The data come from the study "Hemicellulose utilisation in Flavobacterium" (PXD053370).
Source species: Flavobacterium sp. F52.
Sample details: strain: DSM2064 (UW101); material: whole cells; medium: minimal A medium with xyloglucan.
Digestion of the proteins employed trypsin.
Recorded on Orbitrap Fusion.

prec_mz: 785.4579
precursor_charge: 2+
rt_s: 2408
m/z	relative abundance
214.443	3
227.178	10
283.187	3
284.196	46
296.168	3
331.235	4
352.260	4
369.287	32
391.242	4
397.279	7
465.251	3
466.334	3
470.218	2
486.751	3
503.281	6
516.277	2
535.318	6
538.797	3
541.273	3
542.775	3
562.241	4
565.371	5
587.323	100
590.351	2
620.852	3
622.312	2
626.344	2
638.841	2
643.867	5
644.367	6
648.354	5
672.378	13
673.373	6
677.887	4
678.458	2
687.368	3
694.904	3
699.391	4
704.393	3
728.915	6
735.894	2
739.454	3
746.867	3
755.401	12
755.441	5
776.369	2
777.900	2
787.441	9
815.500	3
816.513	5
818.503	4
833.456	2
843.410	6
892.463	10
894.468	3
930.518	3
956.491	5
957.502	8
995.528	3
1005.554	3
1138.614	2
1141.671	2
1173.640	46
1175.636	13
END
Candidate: IIGIPALHGYGFIAK, 99%
Mods: none
Elemental formula: C77H120N18O17
Precursor error: -4.2 ppm
Matched intensity: 67%
Bond coverage: 10 of 14
Order not fixed by the main ion series: G9-Y10, G11-F12, I13-K15
Peak assignments: b(2) = 227.178, b(3) = 284.196, y(3) = 331.235, a(4) = 369.287, b(4) = 397.279, y(9)++ = 503.281, y(5) = 535.318, y(10)++ = 538.797, b(6) = 565.371, y(11)++ = 587.323, y(12)++ = 643.867, y(12)++ isotope = 644.367, y(13)++ = 672.378, b(7) = 678.458, y(14)++ = 728.915, y(7) = 755.401, b(8) = 815.500, y(8) = 892.463, y(9) = 1005.554, y(11) = 1173.640